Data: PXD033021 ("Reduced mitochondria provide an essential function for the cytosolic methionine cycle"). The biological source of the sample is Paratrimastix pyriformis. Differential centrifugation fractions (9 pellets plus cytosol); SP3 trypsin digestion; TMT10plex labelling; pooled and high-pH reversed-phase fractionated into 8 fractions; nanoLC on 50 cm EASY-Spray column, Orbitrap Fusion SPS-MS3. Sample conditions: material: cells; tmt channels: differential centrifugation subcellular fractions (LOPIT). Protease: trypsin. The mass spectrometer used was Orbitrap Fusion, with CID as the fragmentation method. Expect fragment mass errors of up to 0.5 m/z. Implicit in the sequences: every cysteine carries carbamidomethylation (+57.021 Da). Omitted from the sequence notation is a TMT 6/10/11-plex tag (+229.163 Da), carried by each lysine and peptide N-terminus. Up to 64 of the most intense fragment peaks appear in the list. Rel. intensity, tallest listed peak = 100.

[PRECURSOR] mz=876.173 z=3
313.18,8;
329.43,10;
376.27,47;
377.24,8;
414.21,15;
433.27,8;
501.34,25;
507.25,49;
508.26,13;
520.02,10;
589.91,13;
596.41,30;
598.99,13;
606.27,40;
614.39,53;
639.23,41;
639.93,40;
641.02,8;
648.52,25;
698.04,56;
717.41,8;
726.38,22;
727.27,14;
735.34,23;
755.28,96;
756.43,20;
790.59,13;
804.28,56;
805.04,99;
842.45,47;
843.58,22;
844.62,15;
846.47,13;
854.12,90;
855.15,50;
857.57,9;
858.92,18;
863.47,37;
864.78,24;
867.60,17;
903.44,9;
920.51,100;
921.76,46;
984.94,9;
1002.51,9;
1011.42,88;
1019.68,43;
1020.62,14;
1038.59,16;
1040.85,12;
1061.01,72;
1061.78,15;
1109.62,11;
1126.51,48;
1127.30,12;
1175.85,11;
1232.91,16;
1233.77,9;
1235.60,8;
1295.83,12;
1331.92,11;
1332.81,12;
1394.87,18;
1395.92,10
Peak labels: 376.27 (y1) | 507.25 (y2) | 606.27 (y3) | 735.34 (y4) | 863.47 (y5) | 920.51 (y6) | 1019.68 (y7) | 842.45 (b7) | 1038.59 (b9) | 1109.62 (b10) | 598.99 (b11^2+) | 1295.83 (b12) | 648.52 (b12^2+) | 1394.87 (b13) | 698.04 (b13^2+) | 726.38 (b14^2+) | 804.28 (b16^2+) | 854.12 (b17^2+) | 1011.42 (b20^2+) | 1061.01 (b21^2+) | 1126.51 (b22^2+) | 846.47 (y5-17) | 903.44 (y6-17) | 589.91 (b11-18^2+) | 717.41 (y4-18 or b14-18^2+) | 755.28 (b15^2+ or b6) | 377.24 (y1 isotope) | 508.26 (y2 isotope) | 843.58 (b7 isotope) | 1020.62 (y7 isotope) | 1395.92 (b13 isotope)
Assignment: VAAGNLSPVASVVGGVVGQEVMK
Est. probability: 0.99
Modifications: only the fixed ones
Calculated mass: 2625.4930 Da
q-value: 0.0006
Organism: Paratrimastix pyriformis
Measured neutral mass: 2625.497 Da